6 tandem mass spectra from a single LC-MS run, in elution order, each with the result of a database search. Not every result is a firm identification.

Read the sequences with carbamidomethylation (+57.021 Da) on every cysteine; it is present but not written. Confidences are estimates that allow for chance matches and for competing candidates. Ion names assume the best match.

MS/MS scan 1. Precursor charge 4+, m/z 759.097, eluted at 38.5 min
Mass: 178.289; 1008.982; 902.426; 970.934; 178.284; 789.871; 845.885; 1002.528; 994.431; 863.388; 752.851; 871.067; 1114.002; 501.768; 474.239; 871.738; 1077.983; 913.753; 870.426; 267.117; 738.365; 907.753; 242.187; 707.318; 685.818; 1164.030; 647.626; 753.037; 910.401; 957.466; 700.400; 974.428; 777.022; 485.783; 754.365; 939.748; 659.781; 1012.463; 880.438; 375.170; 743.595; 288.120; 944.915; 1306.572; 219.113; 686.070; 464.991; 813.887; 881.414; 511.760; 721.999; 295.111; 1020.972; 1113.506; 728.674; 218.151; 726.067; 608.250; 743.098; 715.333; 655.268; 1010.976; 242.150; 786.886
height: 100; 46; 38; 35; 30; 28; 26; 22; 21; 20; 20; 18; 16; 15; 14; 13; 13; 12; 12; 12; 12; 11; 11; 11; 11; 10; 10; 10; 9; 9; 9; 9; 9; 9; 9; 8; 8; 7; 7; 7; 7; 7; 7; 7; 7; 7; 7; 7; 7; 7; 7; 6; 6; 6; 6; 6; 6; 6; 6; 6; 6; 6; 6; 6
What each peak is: y2 +AK (218.151), y14++ (789.871), y15++ +M[Oxidation] (863.388), y17++ +SQ (970.934), y17+++ (647.626), y19++ +DV (1077.983), y20++ +A (1113.506), y21++ +T (1164.030), y24+++ +GQV (871.067), y25+++ +Q (913.753), b2 +YM (295.111), b5 +QGQ (608.250), b6 +V (707.318), b9 +TAD (994.431), a2 (267.117), precursor-CH4SO++++ (743.098), internal-TAD (288.120), y20++ 13C (1114.002)
Best hit: YMQGQVTADVSQM[Oxidation]AEDQHLLAAHCDAK [90%]

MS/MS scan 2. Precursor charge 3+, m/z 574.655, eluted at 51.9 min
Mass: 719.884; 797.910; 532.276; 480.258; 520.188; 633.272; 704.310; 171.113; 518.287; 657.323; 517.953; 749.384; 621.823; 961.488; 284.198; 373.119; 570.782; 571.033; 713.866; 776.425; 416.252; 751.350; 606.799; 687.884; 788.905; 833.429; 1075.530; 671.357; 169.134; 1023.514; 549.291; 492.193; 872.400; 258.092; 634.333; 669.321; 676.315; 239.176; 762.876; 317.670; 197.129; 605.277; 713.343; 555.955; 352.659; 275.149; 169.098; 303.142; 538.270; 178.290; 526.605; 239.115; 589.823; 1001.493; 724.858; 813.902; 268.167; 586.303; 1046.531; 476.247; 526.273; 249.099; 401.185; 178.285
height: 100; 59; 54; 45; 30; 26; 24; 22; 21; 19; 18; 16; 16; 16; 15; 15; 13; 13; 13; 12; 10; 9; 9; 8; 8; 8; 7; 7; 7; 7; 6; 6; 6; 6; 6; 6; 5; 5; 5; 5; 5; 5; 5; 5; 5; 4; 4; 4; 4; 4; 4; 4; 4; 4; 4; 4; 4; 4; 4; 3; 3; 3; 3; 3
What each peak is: y4 (416.252), y9 (1001.493), y11++ +GL (586.303), y12++ +A (621.823), y13++ +V (671.357), y14++ +P (719.884), y14+++ (480.258), y15++ +I (776.425), y15+++ (517.953), b2 +AV (171.113), b3 +I (284.198), y12-CH4SO++ (589.823), y14-CH4SO++ (687.884), internal-PVA (268.167), y15+++ 13C (518.287)
Best hit: AVIPVAGLGM[Oxidation]HMLPATK [50%]; AVIPVAGLGMHM[Oxidation]LPATK [40%]
Same sequence; the site is what is uncertain.

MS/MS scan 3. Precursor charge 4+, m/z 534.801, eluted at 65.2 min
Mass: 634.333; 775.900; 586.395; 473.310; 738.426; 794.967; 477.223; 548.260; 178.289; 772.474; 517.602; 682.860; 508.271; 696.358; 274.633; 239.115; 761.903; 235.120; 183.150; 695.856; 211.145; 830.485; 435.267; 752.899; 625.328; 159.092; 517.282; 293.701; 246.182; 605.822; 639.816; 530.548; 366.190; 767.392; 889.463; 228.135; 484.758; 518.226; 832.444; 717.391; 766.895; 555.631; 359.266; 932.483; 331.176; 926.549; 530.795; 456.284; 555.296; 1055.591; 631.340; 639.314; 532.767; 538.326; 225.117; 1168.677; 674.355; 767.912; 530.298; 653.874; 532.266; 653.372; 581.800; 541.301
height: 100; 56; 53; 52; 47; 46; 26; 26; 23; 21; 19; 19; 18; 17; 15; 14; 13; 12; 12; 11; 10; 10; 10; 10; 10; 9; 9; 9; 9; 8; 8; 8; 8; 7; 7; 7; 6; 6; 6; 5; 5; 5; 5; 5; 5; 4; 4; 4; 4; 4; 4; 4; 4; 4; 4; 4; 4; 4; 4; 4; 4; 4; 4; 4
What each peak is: y2 +VK (246.182), y3 +L (359.266), y4 +N (473.310), y5 +L (586.395), y5++ (293.701), y6 +W (772.474), y7++ +P (435.267), y8 +G (926.549), y9 +E (1055.591), y10 +L (1168.677), y11++ +H (653.372), y13++ +GL (738.426), y14++ +L (794.967), y15++ +A (830.485), b2 +HP (235.120), b4 +NQ (477.223), b4++ (239.115), b5 +A (548.260), b5++ (274.633), b6++ +L (331.176), b9++ +GLH (484.758), b10++ +L (541.301), b11++ +E (605.822), b12++ +G (634.333), b13++ +P (682.860), b14++ +W (775.900), b14+++ (517.602), b15++ +L (832.444), b15+++ (555.296), b16++ +N (889.463), y4-NH3 (456.284), b12-H2O++ (625.328), b14-H2O++ (766.895), b14-NH3++ (767.392), precursor-H2O++++ (530.298), precursor-NH3++++ (530.548), internal-LN (228.135), imm. W (159.092), precursor-NH3++++ 13C (530.795), b15+++ 13C (555.631), y11++ 13C (653.874)
Best hit: HPNQALGLHLEGPWLNLVK [99%]

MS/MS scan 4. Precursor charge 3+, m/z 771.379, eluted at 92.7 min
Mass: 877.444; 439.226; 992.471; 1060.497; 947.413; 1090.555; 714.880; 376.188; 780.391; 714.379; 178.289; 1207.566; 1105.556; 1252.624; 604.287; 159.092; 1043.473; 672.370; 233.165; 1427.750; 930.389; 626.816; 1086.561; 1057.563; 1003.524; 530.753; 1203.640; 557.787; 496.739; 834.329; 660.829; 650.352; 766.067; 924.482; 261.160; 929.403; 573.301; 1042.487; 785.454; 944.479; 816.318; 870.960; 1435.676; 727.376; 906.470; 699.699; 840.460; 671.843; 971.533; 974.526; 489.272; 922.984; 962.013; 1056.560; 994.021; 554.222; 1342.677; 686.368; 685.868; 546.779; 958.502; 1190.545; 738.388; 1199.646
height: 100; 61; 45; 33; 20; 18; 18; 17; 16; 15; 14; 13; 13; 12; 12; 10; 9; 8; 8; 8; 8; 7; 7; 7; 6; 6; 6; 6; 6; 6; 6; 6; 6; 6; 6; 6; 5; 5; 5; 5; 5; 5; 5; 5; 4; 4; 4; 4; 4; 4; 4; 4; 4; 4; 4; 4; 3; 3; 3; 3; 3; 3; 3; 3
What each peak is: y7 (780.391), y8 +P (877.444), y8++ (439.226), y9 +D (992.471), y9++ (496.739), y10 +I (1105.556), y11 +F (1252.624), y11++ (626.816), b7 (834.329), b8 +L (947.413), b9 +I (1060.497), b10 +F (1207.566), b12 +ID (1435.676), b5-H2O (554.222), b7-H2O (816.318), b8-H2O (929.403), b8-NH3 (930.389), b9-H2O (1042.487), b9-NH3 (1043.473), b10-NH3 (1190.545), internal-IF-CO (233.165), internal-IF (261.160), internal-FDL (376.188), internal-FDLI (489.272)
Best hit: EANEQFDLIFIDPPTFSNSK [90%]
Looks chimeric with: TPQAASPLASWLSYLENLHSK, 3+, precursor 771.74. Ions: y6 (727.376), y7 (840.460), b10 (924.482), y8 (1003.524), y9 (1090.555), y10 (1203.640)

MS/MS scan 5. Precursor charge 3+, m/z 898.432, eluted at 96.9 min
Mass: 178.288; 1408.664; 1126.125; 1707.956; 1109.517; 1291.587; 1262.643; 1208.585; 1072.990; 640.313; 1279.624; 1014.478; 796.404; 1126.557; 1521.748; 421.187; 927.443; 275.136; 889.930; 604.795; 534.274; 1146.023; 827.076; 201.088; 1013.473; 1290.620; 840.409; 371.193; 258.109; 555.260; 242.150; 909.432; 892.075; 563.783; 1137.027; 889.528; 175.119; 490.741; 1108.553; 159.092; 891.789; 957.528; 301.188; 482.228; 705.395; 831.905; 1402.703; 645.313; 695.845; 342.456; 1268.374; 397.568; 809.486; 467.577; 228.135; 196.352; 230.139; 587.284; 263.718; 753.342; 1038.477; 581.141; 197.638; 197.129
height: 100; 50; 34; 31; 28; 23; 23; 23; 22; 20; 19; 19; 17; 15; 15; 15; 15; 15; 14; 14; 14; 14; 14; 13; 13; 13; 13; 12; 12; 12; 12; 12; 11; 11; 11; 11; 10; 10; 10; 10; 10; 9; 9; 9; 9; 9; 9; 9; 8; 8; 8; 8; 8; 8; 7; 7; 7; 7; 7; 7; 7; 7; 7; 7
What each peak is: y1 +R (175.119), y3 +MD (421.187), y4 +I (534.274), y6 +YV (796.404), y7 +M (927.443), y8 +S (1014.478), y10 +NY (1291.587), b10 (1126.557), b10++ (563.783), b11++ +Y (645.313), b12 +L (1402.703), b14++ +NY (840.409), y7-H2O (909.432), b10-H2O (1108.553)
Best hit: LALHEFTENAYLNYSMYVIMDR [90%]

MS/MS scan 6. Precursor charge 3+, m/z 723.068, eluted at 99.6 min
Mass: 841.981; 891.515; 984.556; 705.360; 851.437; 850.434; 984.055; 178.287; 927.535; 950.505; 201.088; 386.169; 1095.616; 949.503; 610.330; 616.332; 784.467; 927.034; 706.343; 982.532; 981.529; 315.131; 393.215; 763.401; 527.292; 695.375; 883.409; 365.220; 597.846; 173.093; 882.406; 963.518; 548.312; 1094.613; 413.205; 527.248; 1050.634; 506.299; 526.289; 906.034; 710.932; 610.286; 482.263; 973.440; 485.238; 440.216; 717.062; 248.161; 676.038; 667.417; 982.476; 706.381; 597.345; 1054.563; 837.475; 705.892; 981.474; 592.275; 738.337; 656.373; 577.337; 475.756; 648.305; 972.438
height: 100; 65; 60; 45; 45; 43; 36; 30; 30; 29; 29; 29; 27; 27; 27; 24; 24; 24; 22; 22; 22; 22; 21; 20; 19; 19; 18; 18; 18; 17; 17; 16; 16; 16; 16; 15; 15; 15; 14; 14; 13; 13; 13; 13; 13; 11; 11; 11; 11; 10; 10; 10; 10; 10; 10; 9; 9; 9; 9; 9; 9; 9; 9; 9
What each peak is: y9 (1050.634), y12++ +GLI (667.417), y13++ +S (710.932), y14++ +F (784.467), y15++ +D (841.981), y16++ +V (891.515), y17++ +A (927.034), y18++ +N (984.055), y18+++ (656.373), b2 +AE (201.088), b3 +N (315.131), b4 +A (386.169), b5 +V (485.238), a2 (173.093), precursor-H2O+++ (717.062), y17++ 13C (927.535), y18++ 13C (984.556)
Best hit: AENAVDFSGLIHQAIVILEK [90%]

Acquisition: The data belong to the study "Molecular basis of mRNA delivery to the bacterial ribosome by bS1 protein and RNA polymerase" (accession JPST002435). Sample origin: Escherichia coli. Recorded for this sample: fraction: peptide SEC fraction 8. Proteolytic enzyme: trypsin. Setup: Orbitrap Fusion Lumos, HCD.